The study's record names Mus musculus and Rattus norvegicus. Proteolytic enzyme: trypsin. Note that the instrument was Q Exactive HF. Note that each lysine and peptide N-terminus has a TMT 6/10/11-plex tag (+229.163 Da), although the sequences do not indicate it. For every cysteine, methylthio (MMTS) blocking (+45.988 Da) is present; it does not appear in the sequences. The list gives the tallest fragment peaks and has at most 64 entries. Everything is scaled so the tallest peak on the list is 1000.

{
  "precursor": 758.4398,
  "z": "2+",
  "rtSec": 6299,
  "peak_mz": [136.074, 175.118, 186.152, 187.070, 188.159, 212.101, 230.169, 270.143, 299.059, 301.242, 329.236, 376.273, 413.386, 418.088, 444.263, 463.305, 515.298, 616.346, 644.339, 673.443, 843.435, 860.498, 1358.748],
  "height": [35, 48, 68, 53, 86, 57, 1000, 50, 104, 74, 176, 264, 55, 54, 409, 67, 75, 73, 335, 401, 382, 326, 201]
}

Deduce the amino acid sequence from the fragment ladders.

Converting the precursor at m/z 758.4398 (2+) to neutral mass gives 1514.865 Da.

y series, reading in from the C-terminus, initial value water plus a proton (19.018):
y1 376.273: +357.255 = K(+229.16)
y2 463.305: +87.032 = S
y4 673.443: +210.138 = perhaps L/I + P (order unknown)
Intact peptide (MH+) less the final y ion: 842.43 = a gap that this step does not resolve

From a start of one proton (1.007), the b ions read from the N-terminal end:
b1 329.236: +328.229 = V with the terminal +229.16
b2 444.263: +115.027 = D
b3 515.298: +71.035 = A
b4 644.339: +129.041 = E
b6 843.435: +199.096 = perhaps A + Q (order unknown)

So far the sequence reads VDAE<199.096><210.138>SK, with masses in place of the unread parts.

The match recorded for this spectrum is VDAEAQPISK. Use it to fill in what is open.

199.096 = AQ (calculated 199.096)
210.138 = PI (calculated 210.137)
Whole peptide: calculated 1514.871 Da, measured 1514.865.

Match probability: 99%
Peak annotations: 187.070 (int. DA); 230.169 (whole tag); 301.242 (a1); 329.236 (b1); 376.273 (y1); 444.263 (b2); 463.305 (y2); 515.298 (b3); 616.346 (a4); 644.339 (b4); 673.443 (y4); 843.435 (b6)